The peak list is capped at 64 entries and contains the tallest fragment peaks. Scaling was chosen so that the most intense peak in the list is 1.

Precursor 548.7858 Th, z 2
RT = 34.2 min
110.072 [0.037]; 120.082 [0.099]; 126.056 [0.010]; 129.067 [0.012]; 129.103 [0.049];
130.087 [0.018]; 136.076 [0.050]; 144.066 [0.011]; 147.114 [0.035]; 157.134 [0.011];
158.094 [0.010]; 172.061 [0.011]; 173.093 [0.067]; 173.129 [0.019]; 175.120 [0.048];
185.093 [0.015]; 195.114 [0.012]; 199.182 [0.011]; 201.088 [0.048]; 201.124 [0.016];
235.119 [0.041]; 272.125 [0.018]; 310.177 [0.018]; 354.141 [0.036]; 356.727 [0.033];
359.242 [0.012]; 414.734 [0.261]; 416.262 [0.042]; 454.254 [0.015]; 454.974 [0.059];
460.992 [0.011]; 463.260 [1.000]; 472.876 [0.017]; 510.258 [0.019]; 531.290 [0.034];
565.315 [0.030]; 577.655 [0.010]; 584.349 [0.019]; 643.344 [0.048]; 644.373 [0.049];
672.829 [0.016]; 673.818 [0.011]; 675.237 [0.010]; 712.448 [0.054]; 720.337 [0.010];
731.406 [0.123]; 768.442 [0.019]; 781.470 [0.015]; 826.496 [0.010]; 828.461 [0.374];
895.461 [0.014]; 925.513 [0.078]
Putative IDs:
* [Acetyl]-EPPSLDQLR (99%)
Chemical formula: C47H77N13O17 | Precursor error: +0.9 ppm | Bonds covered: 7 of 8 | Protein match: Leukocyte receptor cluster member 1 (LENG1, Q96BZ8) | Observed mass: 1095.557 Da | Residues the ladder does not order: Q7-L8
Ions assigned:
110.072 [0.037] "unknown"; 120.082 [0.099] "unknown"; 126.056 [0.010] "unknown"; 129.067 [0.012] "unknown"; 129.103 [0.049] "unknown";
130.087 [0.018] "unknown"; 136.076 [0.050] "unknown"; 144.066 [0.011] "a1"; 147.114 [0.035] "unknown"; 157.134 [0.011] "unknown";
158.094 [0.010] "y1-17"; 172.061 [0.011] "b1"; 173.093 [0.067] "unknown"; 173.129 [0.019] "internal SL-28"; 175.120 [0.048] "y1";
185.093 [0.015] "internal PS"; 195.114 [0.012] "internal PP"; 199.182 [0.011] "unknown"; 201.088 [0.048] "unknown"; 201.124 [0.016] "internal SL";
235.119 [0.041] "unknown"; 272.125 [0.018] "unknown"; 310.177 [0.018] "unknown"; 354.141 [0.036] "unknown"; 356.727 [0.033] "unknown";
359.242 [0.012] "unknown"; 414.734 [0.261] "y7(2+)"; 416.262 [0.042] "y3"; 454.254 [0.015] "y8-18(2+)"; 454.974 [0.059] "unknown";
460.992 [0.011] "unknown"; 463.260 [1.000] "y8(2+)"; 472.876 [0.017] "unknown"; 510.258 [0.019] "internal PPSLD"; 531.290 [0.034] "y4";
565.315 [0.030] "unknown"; 577.655 [0.010] "unknown"; 584.349 [0.019] "unknown"; 643.344 [0.048] "unknown"; 644.373 [0.049] "y5";
672.829 [0.016] "unknown"; 673.818 [0.011] "unknown"; 675.237 [0.010] "unknown"; 712.448 [0.054] "unknown"; 720.337 [0.010] "unknown";
731.406 [0.123] "y6"; 768.442 [0.019] "unknown"; 781.470 [0.015] "unknown"; 826.496 [0.010] "unknown"; 828.461 [0.374] "y7";
895.461 [0.014] "unknown"; 925.513 [0.078] "y8"

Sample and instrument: The sample under study is from Homo sapiens. The protease here was trypsin. Acquired with HCD fragmentation.